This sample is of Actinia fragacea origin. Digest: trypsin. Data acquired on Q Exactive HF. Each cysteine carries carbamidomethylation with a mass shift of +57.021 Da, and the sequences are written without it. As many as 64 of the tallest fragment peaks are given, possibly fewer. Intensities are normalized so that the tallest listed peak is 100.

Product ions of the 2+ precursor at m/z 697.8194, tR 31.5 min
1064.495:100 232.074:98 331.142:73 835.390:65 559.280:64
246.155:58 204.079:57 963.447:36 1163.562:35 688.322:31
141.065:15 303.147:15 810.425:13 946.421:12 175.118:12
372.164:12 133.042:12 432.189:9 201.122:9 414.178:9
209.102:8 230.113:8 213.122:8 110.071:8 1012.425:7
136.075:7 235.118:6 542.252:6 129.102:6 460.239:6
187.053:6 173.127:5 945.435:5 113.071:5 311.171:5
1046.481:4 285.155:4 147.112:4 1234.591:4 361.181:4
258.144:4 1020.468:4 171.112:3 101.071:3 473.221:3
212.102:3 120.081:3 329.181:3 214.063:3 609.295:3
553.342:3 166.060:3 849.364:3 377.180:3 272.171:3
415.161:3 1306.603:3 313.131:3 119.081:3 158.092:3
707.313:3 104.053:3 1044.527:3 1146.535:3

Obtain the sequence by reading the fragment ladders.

Precursor at m/z 697.8194 and 2+, hence neutral mass 1393.624 Da.

Here is the y series, read from the C-terminus and starting from water plus a proton (19.018):
y1 175.118: +156.100 = R
y2 246.155: +71.037 = A
y3 361.181: +115.026 = D
y5 559.280: +198.099 = a gap (could be P + T, in either order)
y6 688.322: +129.042 = E
y7 835.390: +147.068 = F
y8 963.447: +128.057 = Q
y9 1064.495: +101.048 = T
y10 1163.562: +99.067 = V
y11 1234.591: +71.029 = A
MH+ minus the last y ion: 160.04 = C(+57.02)

b ions, from the N-terminus, starting at a proton (1.007):
b2 232.074: +231.067 = a gap (could be A + C(+57.02), in either order)
b3 331.142: +99.068 = V
b4 432.189: +101.047 = T
b6 707.313: +275.124 = a gap (could be F + Q, or K + M(+15.99), in either order)

Together the steps give CAVTQFE(198.099 Da)DAR, with each open stretch written as its mass.

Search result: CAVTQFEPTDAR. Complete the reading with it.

198.099 = PT (calculated 198.100)
Calculated mass 1393.630 Da; observed 1393.624 Da.

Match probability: 99%
Matched peaks: y9 = 1064.495, b2 = 232.074, b3 = 331.142, y7 = 835.390, y5 = 559.280, y2 = 246.155, a2 = 204.079, y8 = 963.447, y10 = 1163.562, y6 = 688.322, a3 = 303.147, y8-NH3 = 946.421, y1 = 175.118, a1 = 133.042, b4 = 432.189, internal-VT = 201.122, b4-H2O = 414.178, internal-TQ = 230.113, y5-NH3 = 542.252, internal-VT-CO = 173.127, y8-H2O = 945.435, internal-VTQ-H2O = 311.171, y9-H2O = 1046.481, y11 = 1234.591, y3 = 361.181, internal-AV = 171.112, immonium Q = 101.071, y8-H2O++ = 473.221, internal-TQ-H2O = 212.102, immonium F = 120.081, internal-VTQ = 329.181, b2-H2O = 214.063, y11-NH3++ = 609.295, internal-TQF = 377.180, b3-H2O = 313.131, y1-NH3 = 158.092, b6 = 707.313, y10-NH3 = 1146.535